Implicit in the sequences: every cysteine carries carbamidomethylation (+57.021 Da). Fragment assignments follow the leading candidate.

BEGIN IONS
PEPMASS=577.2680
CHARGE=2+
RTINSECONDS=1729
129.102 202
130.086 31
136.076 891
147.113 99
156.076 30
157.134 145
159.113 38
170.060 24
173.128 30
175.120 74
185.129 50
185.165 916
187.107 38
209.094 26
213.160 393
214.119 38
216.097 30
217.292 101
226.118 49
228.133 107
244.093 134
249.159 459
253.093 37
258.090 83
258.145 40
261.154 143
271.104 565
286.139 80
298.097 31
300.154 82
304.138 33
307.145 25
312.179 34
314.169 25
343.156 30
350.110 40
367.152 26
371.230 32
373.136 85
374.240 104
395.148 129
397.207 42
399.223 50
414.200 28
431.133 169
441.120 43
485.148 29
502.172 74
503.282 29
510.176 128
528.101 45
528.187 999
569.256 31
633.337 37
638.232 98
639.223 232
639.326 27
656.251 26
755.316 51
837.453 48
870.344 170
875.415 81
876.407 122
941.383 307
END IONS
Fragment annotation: y2 = 271.10 | y3 = 431.13 | y4 = 528.19 | y5 = 656.25 | y6 = 755.32 | y7 = 870.34 | y8 = 941.38 | b2 = 213.16 | b4 = 399.22 | y2-H2O = 253.09 | y4-H2O = 510.18 | y5-H2O = 638.23 | y5-NH3 = 639.22 | a2 = 185.17 | a4 = 371.23 | internal LA-CO = 157.13 | internal LA = 185.13 | internal QP = 226.12 | internal VQ = 228.13 | internal PC = 258.09 | internal ADV = 286.14 | internal CH = 298.10 | internal LAD = 300.15 | internal PCH = 395.15 | internal ADVQ = 414.20
Hits: {"VLADVQPCHD": "99%"}
Mods: only the fixed ones
Calculated monoisotopic mass: 1152.5234 Da
Error: -1.7 ppm
Intensity explained: 59%
Bond coverage: 7 of 9
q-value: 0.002
Species: Mus musculus
Neutral mass: 1152.521 Da
Peptide ends: one end was not made by the enzyme

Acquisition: This one is from Mus musculus. Experimental condition: material: prostate; treatment: untreated; time: 8 weeks. The proteins underwent trypsin digestion. The spectra come from Q Exactive, and fragmentation was by HCD.